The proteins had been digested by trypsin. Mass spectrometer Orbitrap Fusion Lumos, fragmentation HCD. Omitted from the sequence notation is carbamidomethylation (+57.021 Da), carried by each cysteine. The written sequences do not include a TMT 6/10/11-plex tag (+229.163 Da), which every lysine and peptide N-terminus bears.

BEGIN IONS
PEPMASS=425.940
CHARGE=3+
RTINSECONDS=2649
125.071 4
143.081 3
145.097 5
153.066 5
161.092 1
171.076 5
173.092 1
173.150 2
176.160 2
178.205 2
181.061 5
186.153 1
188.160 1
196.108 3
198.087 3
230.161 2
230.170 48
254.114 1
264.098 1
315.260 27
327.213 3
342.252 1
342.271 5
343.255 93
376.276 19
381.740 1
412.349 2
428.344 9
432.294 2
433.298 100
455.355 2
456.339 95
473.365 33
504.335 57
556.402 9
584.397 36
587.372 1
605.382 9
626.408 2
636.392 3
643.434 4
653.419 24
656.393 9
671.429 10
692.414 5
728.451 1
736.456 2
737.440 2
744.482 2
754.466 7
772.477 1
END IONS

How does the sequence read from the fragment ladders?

A precursor at m/z 425.940 with charge 3+ means a neutral mass of 1274.798 Da.

y ions: C-terminus first, starting mass water plus a proton (19.018):
y1 376.276: +357.258 = K(+229.16)
y2 433.298: +57.022 = G
y3 504.335: +71.037 = A
y4 605.382: +101.047 = T
y5 692.414: +87.032 = S
Step from the last y ion to MH+: 583.39 = an open gap

Series: b; read from: N-terminus; start: a proton (1.007):
b1 343.255: +342.248 = L/I with the terminal +229.16
b2 456.339: +113.084 = L/I
b3 584.397: +128.058 = Q
b4 671.429: +87.032 = S
b5 772.477: +101.048 = T
Last b ion to MH+ minus water: 485.32 = maybe K(+229.16) + Q; order not shown

Matched to ILQSTAGK, 1274.796 Da calc. Caveat: nothing in these steps tells L from I.

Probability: 99%
Fragment assignments: 376.276: y1; 433.298: y2; 504.335: y3; 605.382: y4; 692.414: y5; 343.255: b1; 456.339: b2; 584.397: b3; 671.429: b4; 772.477: b5; 587.372: y4-H2O; 653.419: b4-H2O; 754.466: b5-H2O; 315.260: a1; 428.344: a2; 556.402: a3; 643.434: a4; 744.482: a5; 145.097: internal TA-CO; 173.092: internal TA; 230.170: tag ion